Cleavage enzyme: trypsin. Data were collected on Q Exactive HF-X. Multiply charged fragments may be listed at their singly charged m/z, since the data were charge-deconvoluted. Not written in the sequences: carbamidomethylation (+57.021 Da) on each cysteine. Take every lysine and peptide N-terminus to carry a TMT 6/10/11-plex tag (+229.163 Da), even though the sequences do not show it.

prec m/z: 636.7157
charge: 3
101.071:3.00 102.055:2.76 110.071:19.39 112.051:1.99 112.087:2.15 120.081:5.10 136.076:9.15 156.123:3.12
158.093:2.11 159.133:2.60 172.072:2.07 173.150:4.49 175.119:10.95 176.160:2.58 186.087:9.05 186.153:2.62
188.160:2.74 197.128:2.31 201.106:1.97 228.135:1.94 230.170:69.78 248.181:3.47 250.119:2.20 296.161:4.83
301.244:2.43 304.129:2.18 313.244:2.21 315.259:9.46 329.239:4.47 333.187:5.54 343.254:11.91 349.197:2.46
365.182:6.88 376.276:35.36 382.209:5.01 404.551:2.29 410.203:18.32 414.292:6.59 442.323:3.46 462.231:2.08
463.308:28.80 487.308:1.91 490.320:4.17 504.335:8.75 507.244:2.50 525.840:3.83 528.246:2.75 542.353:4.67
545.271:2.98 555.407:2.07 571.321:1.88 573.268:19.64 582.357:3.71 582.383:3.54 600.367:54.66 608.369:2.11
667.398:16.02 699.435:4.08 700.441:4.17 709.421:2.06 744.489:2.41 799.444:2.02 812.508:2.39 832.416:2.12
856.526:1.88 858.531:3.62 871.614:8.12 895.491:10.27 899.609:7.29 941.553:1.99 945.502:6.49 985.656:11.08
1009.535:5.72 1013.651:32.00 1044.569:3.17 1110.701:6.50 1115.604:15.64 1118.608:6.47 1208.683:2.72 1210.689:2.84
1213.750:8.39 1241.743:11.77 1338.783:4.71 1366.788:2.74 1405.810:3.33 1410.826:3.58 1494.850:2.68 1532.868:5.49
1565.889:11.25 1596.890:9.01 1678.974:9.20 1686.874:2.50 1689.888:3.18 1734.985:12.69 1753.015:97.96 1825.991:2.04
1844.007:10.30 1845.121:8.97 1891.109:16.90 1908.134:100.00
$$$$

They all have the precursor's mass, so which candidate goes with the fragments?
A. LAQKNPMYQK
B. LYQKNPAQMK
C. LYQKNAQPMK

It is A, LAQKNPMYQK.

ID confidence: very high, 99%
Peaks accounted for:
imm(Q) 101.071
imm(Y) 136.076
intact tag 230.170
a1+ 315.259
b1+ 343.254
y1+ 376.276
b2+ 414.292
y2-NH3+ 487.308
y2+ 504.335
b3+ 542.353
int QKN 600.367
y3+ 667.398
a4+ 871.614
y5+ 895.491
b4+ 899.609
a5+ 985.656
y6+ 1009.535
b5+ 1013.651
b6+ 1110.701
a7+ 1213.750
b7+ 1241.743
y7+ 1366.788
y8+ 1494.850
b9+ 1532.868
y9+ 1565.889
precursor+ 1908.134